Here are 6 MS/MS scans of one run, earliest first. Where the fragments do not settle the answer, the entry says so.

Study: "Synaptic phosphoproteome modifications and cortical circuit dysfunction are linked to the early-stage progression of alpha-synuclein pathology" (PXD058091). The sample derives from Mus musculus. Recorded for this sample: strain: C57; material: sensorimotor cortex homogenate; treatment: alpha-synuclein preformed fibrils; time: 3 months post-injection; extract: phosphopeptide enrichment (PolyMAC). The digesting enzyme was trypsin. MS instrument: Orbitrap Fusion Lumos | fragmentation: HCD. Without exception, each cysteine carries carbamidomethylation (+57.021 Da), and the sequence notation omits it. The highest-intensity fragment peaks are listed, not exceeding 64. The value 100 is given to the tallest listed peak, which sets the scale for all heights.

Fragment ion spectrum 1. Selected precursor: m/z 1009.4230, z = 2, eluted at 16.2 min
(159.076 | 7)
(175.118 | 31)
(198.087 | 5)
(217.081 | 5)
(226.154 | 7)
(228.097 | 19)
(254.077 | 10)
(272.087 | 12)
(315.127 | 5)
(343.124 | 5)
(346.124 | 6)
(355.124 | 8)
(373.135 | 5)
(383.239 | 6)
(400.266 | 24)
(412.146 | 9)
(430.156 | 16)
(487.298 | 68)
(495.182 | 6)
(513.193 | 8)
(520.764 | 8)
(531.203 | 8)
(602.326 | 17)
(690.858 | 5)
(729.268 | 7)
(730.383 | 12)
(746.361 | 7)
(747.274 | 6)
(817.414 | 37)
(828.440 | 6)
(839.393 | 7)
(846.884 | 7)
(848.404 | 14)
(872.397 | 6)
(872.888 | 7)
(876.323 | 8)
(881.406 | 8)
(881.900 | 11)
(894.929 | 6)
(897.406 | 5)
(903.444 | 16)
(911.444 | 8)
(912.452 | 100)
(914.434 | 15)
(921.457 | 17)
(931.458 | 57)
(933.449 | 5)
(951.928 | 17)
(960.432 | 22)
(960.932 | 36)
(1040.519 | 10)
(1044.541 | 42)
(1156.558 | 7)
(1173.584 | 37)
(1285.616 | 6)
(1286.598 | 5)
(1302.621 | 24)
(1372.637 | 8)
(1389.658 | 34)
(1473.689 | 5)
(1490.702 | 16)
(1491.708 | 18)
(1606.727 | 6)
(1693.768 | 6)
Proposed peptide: SAS(+79.97)SDTSEELNSQDSPKR
Reliability: 95%
Modified residues: phosphorylation on S3
Intensity explained: 63%
Neutral mass: 2016.831 Da
Fragment annotation:
- 159.076: b_2
- 175.118: y_1
- 217.081: int DT
- 226.154: int PK
- 228.097: b_3-H3PO4
- 315.127: b_4-H3PO4
- 346.124: int SEE
- 383.239: y_3-NH3
- 400.266: y_3
- 430.156: b_5-H3PO4
- 487.298: y_4
- 531.203: b_6-H3PO4
- 602.326: y_5
- 730.383: y_6
- 747.274: b_8-H3PO4
- 817.414: y_7
- 846.884: y_15²⁺
- 876.323: b_9-H3PO4
- 914.434: y_8-NH3
- 931.458: y_8
- 960.432: precursor-H3PO4²⁺
- 960.932: precursor-H3PO4²⁺ M+1
- 1044.541: y_9
- 1156.558: y_10-NH3
- 1173.584: y_10
- 1302.621: y_11
- 1372.637: y_12-NH3
- 1389.658: y_12
- 1473.689: y_13-NH3
- 1490.702: y_13
- 1491.708: y_13 M+1

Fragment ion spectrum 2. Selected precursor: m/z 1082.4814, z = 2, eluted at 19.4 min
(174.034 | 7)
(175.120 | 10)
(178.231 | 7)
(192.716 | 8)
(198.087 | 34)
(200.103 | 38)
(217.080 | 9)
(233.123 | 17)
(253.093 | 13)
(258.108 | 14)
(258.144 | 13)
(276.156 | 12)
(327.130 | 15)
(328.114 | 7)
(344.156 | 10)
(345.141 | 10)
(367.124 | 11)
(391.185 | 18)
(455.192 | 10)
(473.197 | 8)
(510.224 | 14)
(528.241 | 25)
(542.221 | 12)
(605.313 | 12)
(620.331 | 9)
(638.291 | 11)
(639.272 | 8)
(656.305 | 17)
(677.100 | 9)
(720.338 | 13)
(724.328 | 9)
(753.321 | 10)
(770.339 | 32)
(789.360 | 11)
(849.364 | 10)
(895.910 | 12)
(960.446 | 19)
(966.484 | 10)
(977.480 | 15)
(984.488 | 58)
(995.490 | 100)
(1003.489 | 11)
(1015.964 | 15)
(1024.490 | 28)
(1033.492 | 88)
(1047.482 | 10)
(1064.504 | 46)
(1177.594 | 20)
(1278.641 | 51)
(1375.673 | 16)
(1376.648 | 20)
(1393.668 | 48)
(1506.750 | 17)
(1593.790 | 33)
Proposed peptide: GSAQESLDTIS(+79.97)PKNQHDEK
Reliability: 99%
Modified residues: phosphorylation on S11
Intensity explained: 76%
Neutral mass: 2162.948 Da
Fragment annotation:
- 198.087: b_3-H2O
- 200.103: int AQ
- 217.080: int ES
- 253.093: int HD
- 258.108: int QE
- 258.144: y_2-H2O
- 276.156: y_2
- 327.130: b_4-NH3
- 344.156: b_4
- 345.141: int QES
- 391.185: y_3
- 455.192: b_5-H2O
- 473.197: b_5
- 510.224: y_4-H2O
- 528.241: y_4
- 542.221: b_6-H2O
- 605.313: int PKNQH
- 638.291: y_10²⁺
- 639.272: y_5-NH3
- 656.305: y_5
- 720.338: int PKNQHD
- 753.321: y_6-NH3
- 770.339: y_6
- 895.910: b_17-H3PO4²⁺
- 960.446: b_18-H3PO4²⁺
- 977.480: y_8-H2O
- 995.490: y_8
- 1033.492: precursor-H3PO4²⁺
- 1064.504: y_9-H3PO4
- 1177.594: y_10-H3PO4
- 1278.641: y_11-H3PO4
- 1376.648: y_11
- 1393.668: y_12-H3PO4
- 1506.750: y_13-H3PO4
- 1593.790: y_14-H3PO4

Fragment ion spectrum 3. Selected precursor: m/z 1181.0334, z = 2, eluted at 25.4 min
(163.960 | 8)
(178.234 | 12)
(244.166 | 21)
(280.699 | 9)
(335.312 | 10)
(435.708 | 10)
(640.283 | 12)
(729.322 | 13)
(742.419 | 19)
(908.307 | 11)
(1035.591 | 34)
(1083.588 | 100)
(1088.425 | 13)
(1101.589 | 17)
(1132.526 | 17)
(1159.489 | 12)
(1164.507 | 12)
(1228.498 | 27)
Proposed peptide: STSASSHACQAAS(+79.97)PPVPAAASTPK
Reliability: 90%
Modified residues: phosphorylation on S13
Intensity explained: 39%
Neutral mass: 2360.052 Da
Fragment annotation:
- 244.166: y_2
- 640.283: b_7-H2O
- 729.322: b_8
- 742.419: y_8
- 1035.591: y_11
- 1159.489: b_12
- 1228.498: b_13-H3PO4

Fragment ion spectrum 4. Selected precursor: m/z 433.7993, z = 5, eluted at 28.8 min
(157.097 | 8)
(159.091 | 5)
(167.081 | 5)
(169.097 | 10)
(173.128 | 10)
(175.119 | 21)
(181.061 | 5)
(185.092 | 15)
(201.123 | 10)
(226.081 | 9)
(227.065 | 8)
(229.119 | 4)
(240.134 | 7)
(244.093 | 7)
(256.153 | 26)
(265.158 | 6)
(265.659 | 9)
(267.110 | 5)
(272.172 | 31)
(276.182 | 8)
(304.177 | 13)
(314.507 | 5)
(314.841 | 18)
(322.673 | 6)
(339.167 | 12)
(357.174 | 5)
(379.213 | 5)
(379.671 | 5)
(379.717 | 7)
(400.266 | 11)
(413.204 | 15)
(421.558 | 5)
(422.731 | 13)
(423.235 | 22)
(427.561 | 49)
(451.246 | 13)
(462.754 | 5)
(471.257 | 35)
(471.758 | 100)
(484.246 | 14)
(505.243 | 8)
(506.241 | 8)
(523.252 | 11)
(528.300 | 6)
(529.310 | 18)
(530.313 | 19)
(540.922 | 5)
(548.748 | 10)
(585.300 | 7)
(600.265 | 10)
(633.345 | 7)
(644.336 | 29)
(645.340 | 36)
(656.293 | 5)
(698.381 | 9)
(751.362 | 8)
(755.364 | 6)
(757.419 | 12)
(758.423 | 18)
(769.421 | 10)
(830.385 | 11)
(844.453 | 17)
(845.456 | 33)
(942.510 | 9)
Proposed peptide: RFFESYHEVPDGTQCHR
Reliability: 90%
Modified residues: only the fixed ones
Intensity explained: 10%
Neutral mass: 2163.960 Da
Fragment annotation:
- 175.119: y_1
- 276.182: a_2
- 304.177: b_2
- 379.671: y_6²⁺
- 451.246: b_3
- 548.748: b_8²⁺
- 600.265: y_4
- 830.385: b_6
Probable second peptide in the scan: QDLPSLDEKPR, 3+, precursor 433.23. Ions: b_2 244.093, y_2 272.172, y_3 400.266, y_4 529.310, y_5 644.336, y_6 757.419, y_7 844.453

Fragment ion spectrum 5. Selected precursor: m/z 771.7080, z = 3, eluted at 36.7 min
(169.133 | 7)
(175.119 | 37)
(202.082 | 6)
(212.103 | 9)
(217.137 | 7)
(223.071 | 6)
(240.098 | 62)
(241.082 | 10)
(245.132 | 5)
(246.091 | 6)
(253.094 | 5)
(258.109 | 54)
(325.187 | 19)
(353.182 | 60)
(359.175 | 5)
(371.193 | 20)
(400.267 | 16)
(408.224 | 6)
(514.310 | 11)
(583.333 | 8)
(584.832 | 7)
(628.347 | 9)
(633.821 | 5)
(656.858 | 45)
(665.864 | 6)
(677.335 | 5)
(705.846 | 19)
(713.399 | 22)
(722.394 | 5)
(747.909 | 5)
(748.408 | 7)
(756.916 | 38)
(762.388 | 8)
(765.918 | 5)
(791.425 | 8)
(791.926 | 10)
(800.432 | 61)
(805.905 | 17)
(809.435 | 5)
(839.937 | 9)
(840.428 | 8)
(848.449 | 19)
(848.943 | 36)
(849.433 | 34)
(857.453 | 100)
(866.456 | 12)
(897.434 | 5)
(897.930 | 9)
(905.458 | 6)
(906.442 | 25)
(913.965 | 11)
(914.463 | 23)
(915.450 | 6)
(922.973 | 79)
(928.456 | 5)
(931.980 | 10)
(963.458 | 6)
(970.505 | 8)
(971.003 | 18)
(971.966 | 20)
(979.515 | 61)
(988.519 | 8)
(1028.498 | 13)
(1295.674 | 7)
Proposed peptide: EQLMNSSLGSGTASLRS(+79.97)NPKR
Reliability: 80%
Also possible: EQLMNSSLGSGTAS(+79.97)LRSNPKR (confidence 10%); EQLMNSSLGSGT(+79.97)ASLRSNPKR (confidence 10%)
Neutral mass: 2312.102 Da
Fragment annotation (best match):
- 175.119: y_1
- 202.082: int NS
- 212.103: int NP
- 217.137: int LM-CO
- 240.098: b_2-H2O
- 241.082: b_2-NH3
- 245.132: int LM
- 246.091: int MN
- 258.109: b_2
- 353.182: b_3-H2O
- 359.175: int LMN
- 371.193: b_3
- 400.267: y_3
- 514.310: y_4
- 583.333: y_5-H3PO4
- 584.832: y_11-H3PO4²⁺
- 628.347: y_12-H3PO4²⁺
- 633.821: y_11²⁺
- 656.858: y_13-H3PO4²⁺
- 677.335: y_12²⁺
- 705.846: y_13²⁺
- 713.399: y_14-H3PO4²⁺
- 756.916: y_15-H3PO4²⁺
- 762.388: y_14²⁺
- 800.432: y_16-H3PO4²⁺
- 805.905: y_15²⁺
- 857.453: y_17-H3PO4²⁺
- 897.434: y_17-H2O²⁺
- 897.930: y_17-NH3²⁺
- 906.442: y_17²⁺
- 922.973: y_18-H3PO4²⁺
- 963.458: y_18-NH3²⁺
- 971.966: y_18²⁺
- 979.515: y_19-H3PO4²⁺
- 1028.498: y_19²⁺

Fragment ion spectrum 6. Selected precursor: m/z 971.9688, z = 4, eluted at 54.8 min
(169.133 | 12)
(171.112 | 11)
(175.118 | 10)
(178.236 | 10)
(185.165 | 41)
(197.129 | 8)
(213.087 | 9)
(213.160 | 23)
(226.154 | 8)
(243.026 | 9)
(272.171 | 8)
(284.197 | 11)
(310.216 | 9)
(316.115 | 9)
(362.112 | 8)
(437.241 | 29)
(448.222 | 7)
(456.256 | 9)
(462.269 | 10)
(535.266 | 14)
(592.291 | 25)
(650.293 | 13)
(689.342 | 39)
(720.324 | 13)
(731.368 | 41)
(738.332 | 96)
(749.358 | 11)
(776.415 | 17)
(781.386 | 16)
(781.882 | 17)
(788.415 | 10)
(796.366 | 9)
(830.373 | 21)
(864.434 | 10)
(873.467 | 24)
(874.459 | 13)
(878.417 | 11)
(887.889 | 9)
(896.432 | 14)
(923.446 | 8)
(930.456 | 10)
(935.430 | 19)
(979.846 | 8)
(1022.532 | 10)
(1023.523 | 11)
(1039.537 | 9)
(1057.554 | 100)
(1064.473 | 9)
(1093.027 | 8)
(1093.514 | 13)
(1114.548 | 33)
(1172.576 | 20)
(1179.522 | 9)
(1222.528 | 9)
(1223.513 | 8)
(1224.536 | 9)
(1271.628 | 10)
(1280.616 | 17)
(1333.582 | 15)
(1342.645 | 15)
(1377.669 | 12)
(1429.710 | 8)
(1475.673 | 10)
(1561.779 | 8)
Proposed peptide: LVAEDSFAGPVLQEKPSASS(+79.97)PQHSAVDPSPPAAGHAPR
Reliability: 45%
Also possible: LVAEDS(+79.97)FAGPVLQEKPSASSPQHSAVDPSPPAAGHAPR (confidence 20%); LVAEDSFAGPVLQEKPS(+79.97)ASSPQHSAVDPSPPAAGHAPR (confidence 15%); LVAEDSFAGPVLQEKPSAS(+79.97)SPQHSAVDPSPPAAGHAPR (confidence 10%)
Neutral mass: 3883.846 Da
Fragment annotation (best match):
- 175.118: y_1
- 185.165: a_2
- 213.160: b_2
- 272.171: y_2
- 284.197: b_3
- 316.115: int AED
- 437.241: y_9²⁺
- 776.415: y_8
- 873.467: y_9
- 1039.537: y_11-H2O
- 1057.554: y_11
- 1172.576: y_12
- 1429.710: y_15
Probable second peptide in the scan: KVDVDEYDENKFVDEEDGGDGQAGPDEGEVDSCLR, 4+, precursor 972.66. Ions: y_4 535.266, y_5 650.293, y_6 749.358, y_9 1064.473